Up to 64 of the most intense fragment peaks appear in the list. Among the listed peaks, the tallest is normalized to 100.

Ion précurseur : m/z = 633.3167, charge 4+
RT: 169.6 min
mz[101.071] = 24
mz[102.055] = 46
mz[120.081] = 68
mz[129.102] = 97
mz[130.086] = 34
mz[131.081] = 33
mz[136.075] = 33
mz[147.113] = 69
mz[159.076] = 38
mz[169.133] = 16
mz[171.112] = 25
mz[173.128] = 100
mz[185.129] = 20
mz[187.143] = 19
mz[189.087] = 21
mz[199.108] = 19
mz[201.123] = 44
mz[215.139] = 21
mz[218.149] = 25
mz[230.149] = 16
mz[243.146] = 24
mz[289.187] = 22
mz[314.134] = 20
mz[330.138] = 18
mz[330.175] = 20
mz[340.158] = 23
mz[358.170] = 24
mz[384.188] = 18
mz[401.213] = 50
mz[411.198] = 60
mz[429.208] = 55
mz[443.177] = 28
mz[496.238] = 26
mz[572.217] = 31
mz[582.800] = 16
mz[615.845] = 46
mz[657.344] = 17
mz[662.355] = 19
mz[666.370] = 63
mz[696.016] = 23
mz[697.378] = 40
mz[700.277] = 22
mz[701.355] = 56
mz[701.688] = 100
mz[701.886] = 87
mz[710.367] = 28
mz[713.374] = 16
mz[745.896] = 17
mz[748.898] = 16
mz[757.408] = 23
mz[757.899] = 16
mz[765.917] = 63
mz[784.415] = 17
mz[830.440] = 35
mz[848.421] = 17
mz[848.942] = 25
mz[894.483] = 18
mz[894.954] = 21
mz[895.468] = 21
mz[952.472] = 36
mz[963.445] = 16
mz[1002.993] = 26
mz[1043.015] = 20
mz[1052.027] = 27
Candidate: ASGGGVPTDEEQATGLEREIMLAAK, probability 99%
Modified residues: none; Formula: C105H176N30O40S; Monoisotopic mass: 2529.2381 Da; Error: -0.2 ppm; Explained intensity: 65%; Organism: Homo sapiens; Precursor neutral mass: 2529.238 Da; Order not fixed by the main ion series: A1-S2, G15-L22
Labelled peaks: imm Q 101.071 | imm E 102.055 | y_1-H2O 129.102 | y_1-NH3 130.086 | a_2 131.081 | y_1 147.113 | b_2 159.076 | int GL 171.112 | int LA 185.129 | int PT 199.108 | y_2-NH3 201.123 | y_2 218.149 | y_3 289.187 | int PTD 314.134 | b_5 330.138 | int QATG 358.170 | a_6 401.213 | b_6-H2O 411.198 | b_6 429.208 | int PTDE 443.177 | int PTDEE 572.217 | y_11++ 615.845 | y_12++ 666.370 | int PTDEEQ 700.277 | y_19+++ 701.355 | y_19+++ isotope 701.688 | y_13++ 701.886 | y_14-NH3++ 757.408 | y_14++ 765.917 | y_15++ 830.440 | y_16++ 894.954 | y_17++ 952.472 | y_18++ 1002.993 | y_19-NH3++ 1043.015

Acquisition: Sample source (organism): Homo sapiens. Recorded for this sample: material: colorectal tissue, microdissected cells (FFPE); clinical group: normal mucosa. Spectra were acquired by HCD fragmentation.